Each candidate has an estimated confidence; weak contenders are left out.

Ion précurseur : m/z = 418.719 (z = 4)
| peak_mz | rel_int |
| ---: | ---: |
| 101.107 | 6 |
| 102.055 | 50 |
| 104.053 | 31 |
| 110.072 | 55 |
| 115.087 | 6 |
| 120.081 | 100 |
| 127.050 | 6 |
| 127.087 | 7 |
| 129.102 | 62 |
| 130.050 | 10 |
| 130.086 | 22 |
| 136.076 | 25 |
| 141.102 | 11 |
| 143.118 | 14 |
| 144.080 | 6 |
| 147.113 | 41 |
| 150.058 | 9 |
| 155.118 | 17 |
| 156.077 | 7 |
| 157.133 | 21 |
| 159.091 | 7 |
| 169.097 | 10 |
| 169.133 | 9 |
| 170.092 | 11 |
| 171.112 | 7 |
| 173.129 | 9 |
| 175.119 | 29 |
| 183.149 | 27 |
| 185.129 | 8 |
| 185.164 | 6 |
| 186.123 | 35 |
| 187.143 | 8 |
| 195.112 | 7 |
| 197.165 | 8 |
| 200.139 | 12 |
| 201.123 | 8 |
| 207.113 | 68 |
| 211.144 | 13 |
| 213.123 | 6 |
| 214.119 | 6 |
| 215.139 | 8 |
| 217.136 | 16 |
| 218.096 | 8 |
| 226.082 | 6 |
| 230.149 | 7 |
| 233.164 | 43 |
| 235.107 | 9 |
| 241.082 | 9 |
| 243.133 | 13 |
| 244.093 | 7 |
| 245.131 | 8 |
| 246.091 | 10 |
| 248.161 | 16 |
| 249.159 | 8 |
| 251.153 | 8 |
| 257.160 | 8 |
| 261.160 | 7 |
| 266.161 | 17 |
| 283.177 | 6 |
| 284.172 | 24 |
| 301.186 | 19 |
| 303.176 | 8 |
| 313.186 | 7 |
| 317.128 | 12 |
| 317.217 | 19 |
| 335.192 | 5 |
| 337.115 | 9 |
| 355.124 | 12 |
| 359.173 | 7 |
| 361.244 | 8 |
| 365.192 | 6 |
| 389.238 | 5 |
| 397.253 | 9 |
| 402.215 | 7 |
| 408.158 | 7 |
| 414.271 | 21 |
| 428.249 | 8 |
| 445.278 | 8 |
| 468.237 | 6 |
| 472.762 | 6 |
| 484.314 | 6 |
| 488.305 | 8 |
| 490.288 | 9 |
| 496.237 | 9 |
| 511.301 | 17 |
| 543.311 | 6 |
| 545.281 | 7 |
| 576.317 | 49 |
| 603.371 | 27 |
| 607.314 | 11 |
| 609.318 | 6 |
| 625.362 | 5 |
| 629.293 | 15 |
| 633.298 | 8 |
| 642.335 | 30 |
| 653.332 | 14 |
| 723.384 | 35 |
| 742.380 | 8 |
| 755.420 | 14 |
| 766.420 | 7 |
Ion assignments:
ion	m/z
a1	101.107
immonium E	102.055
immonium M	104.053
immonium H	110.072
y1-H2O	129.102
y1-NH3	130.086
y1	147.113
b2-NH3	213.123
b2	230.149
y2-H2O	266.161
b3-H2O	283.177
y2	284.172
b3	301.186
internal NML	359.173
internal NLH	365.192
y3	397.253
b4	414.271
y4	511.301
b5	543.311
b11-H2O 2+	629.293
y5	642.335
y6	755.420
Sequence: KTALEENMLMNLHK
Est. probability: 0.99
PTMs: none
Calculated mass: 1670.8484 Da
Share of listed intensity explained: 31%
Bonds covered: 10 of 13
Species: Neurospora crassa
Precursor neutral mass: 1670.847 Da
Order not fixed by the main ion series: K1-T2, E6-M8

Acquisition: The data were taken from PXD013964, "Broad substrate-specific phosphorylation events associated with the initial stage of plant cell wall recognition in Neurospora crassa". Sample: Neurospora crassa. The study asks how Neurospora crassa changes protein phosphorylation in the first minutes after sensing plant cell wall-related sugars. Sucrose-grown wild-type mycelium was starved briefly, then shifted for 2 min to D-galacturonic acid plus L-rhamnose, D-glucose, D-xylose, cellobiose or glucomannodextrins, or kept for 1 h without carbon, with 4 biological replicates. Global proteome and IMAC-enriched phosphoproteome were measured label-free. The sample: strain: FGSC 2489; genotype: wild type; medium: Vogel's salts, pre-grown on 2% sucrose; treatment: glucomannodextrins; dose: 2 mM; time: 2 minute. The sample was digested using trypsin. Acquisition was done on Q Exactive.